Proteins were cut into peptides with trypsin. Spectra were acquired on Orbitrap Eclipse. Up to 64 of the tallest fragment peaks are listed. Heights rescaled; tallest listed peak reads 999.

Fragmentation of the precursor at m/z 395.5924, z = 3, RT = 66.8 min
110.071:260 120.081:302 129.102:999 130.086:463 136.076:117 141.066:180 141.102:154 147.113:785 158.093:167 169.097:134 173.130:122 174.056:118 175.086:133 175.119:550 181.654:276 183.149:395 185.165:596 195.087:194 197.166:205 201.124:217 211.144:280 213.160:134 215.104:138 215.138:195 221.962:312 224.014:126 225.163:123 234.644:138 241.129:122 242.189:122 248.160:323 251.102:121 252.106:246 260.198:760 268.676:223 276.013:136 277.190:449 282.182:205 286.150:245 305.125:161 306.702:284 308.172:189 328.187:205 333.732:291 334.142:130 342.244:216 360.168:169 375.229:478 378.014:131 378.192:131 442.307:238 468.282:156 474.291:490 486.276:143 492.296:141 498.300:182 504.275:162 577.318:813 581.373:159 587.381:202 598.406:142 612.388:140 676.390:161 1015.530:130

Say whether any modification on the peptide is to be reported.
None.

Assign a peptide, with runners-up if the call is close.
KIKDIIVDLK [0.99]

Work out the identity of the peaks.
{"y1-18": 129.10, "y1-17": 130.09, "y1": 147.11, "b2-17": 225.16, "b4-17^2": 234.64, "b2": 242.19, "y2": 260.20, "IVD internal": 328.19, "y3": 375.23, "b4-17": 468.28, "y4": 474.29, "b5-17": 581.37, "y5": 587.38, "b5": 598.41}